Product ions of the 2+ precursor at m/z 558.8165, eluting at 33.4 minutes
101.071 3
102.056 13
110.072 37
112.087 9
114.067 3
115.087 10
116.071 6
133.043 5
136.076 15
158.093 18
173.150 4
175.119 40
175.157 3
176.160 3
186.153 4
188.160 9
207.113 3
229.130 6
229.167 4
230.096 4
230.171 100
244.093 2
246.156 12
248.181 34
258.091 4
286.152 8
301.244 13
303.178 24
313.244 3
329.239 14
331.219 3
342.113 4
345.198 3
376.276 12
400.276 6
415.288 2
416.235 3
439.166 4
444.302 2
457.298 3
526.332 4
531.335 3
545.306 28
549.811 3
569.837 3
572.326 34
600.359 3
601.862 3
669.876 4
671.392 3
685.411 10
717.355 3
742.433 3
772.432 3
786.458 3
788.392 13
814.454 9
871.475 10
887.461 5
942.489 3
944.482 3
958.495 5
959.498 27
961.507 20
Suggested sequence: (tmt)-VAGDLEGAR, 0.99
Modifications: a TMT 6/10/11-plex tag on the N-terminus
Chemical formula: C44[13C]4H82N13[15N]O16
Calculated monoisotopic mass: 1115.6138 Da
Mass error: +4.2 ppm
Backbone bonds with an ion: 8 of 8
Neutral mass: 1115.618 Da
Fragment assignments: immonium E = 102.056 | immonium R-NH3 = 112.087 | y1-NH3 = 158.093 | y1 = 175.119 | y2-NH3 = 229.130 | whole tag = 230.171 | AGD internal = 244.093 | y2 = 246.156 | y3-NH3 = 286.152 | a1 = 301.244 | y3 = 303.178 | b1 = 329.239 | b2 = 400.276 | b3 = 457.298 | y5 = 545.306 | p-H2O++ = 549.811 | b4 = 572.326 | b5 = 685.411 | y7 = 717.355 | a6 = 786.458 | y8 = 788.392 | b6 = 814.454 | b7 = 871.475

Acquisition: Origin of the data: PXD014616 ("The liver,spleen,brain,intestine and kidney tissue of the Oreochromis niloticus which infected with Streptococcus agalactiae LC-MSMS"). Sample: Oreochromis niloticus niloticus. Recorded for this sample: fraction: 5. Protein digestion was performed with trypsin. The measurements used Q Exactive as the mass spectrometer and HCD for fragmentation.